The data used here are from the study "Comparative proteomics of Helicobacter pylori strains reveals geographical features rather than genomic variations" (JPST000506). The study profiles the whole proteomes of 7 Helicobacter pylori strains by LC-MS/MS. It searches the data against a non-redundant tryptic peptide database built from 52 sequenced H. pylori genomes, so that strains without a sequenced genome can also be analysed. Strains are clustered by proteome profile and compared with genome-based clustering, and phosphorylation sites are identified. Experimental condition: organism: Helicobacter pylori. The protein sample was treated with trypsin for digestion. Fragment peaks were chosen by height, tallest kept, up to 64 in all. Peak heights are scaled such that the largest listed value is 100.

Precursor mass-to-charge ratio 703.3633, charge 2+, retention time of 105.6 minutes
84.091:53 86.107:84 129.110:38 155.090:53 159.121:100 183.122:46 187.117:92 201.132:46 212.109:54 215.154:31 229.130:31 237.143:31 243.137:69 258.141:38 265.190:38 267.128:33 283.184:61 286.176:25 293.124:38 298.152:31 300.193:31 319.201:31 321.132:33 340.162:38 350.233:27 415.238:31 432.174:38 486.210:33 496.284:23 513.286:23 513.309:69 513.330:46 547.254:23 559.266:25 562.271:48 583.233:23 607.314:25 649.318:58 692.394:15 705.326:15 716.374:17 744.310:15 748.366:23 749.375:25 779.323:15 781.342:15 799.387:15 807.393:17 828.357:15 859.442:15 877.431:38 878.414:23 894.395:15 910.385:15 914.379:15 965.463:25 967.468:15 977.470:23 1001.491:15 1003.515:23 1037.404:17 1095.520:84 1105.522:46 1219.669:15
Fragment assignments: no ion series assigned
Call: not identified
Observed mass: 1404.712 Da